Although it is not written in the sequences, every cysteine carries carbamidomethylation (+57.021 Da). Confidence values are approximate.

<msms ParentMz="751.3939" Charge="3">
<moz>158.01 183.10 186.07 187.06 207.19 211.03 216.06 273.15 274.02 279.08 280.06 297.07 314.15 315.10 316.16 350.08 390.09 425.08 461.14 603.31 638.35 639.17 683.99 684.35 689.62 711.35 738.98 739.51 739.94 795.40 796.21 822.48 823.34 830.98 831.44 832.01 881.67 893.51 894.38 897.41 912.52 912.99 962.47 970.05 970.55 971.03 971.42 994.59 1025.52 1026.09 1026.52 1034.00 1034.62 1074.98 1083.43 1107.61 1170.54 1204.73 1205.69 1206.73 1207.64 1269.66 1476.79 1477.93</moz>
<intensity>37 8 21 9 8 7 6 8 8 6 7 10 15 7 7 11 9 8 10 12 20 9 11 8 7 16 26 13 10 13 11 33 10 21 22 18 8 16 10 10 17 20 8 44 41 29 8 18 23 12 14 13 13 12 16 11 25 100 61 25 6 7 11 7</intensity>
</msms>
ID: NAQN[Deamidated]YAIGSKPLTAALNVYSR - leaning
Observed mass: 2251.160 Da
Assignments:
186.07,b2+
314.15,b3+
638.35,y5+
639.17,y5+ isotope
738.98,y14++
795.40,y15++
822.48,y7+
823.34,y7+ isotope
831.44,y16++
893.51,y8+
894.38,y8+ isotope
912.99,y17++
970.05,y18++
994.59,y9+
1034.00,y19++
1107.61,y10+
1204.73,y11+
1205.69,y11+ isotope
1476.79,y14+
1477.93,y14+ isotope

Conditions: Source organism: Arabidopsis thaliana. Recorded for this sample: material: seedlings (2-week-old); extract: anti-GFP immunoprecipitate. Digest: trypsin. What were the spectra measured on? Orbitrap Fusion. Fragments were measured at unit resolution, so match them within 0.5 m/z.